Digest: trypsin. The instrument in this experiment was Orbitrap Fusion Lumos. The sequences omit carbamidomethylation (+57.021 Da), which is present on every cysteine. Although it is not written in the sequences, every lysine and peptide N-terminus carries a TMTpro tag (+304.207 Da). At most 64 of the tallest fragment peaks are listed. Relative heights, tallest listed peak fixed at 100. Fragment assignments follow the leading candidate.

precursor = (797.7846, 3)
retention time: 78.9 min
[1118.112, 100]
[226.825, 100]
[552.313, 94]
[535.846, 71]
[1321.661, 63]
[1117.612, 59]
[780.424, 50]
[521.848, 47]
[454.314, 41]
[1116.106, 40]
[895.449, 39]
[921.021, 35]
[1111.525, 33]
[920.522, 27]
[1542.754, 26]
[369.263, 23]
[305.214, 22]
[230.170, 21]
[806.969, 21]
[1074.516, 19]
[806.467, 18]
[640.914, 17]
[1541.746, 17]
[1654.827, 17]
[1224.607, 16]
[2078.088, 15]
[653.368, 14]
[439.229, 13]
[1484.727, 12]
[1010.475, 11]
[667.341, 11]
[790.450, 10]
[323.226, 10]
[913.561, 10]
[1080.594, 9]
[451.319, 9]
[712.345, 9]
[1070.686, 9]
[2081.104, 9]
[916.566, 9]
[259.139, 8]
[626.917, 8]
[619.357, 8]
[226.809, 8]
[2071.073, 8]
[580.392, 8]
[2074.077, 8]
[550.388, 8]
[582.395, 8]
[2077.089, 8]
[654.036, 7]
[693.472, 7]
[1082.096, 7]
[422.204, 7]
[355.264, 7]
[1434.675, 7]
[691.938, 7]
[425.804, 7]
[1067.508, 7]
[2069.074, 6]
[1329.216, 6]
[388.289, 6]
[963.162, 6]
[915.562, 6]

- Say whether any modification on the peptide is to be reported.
  No, nothing to report.

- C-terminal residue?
  Arginine, written R.

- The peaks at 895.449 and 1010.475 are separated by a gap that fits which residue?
  A difference of 115.026 is observed; it matches aspartate (D), residue mass 115.027.

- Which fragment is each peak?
  439.229 y3+; 552.313 y4+; 667.341 y5+; 780.424 y6+; 895.449 y7+; 1010.475 y8+; 1111.525 y9+; 1224.607 y10+; 1321.661 y11+; 1484.727 y12+; 1541.746 y13+; 1654.827 y14+; 369.263 b1++; 425.804 b2++; 454.314 b3++; 1070.686 b4+; 535.846 b4++; 640.914 b6++; 806.467 b9++; 920.522 b11++; 259.139 y2-NH3+; 422.204 y3-NH3+; 305.214 tag ion; 806.969 b9++ isotope; 921.021 b11++ isotope; 1542.754 y13+ isotope

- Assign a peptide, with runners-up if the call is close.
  {"KLGYPITDDLDIYTR": "almost certain"}

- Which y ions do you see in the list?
  y3, y4, y5, y6, y7, y8, y9, y10, y11, y12, y13 and y14.

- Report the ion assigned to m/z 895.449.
  mz=895.449; ion=y7+; description=the last 7 residues (DLDIYTR), charge 1+

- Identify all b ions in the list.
  b1, b2, b3, b4, b6, b9 and b11.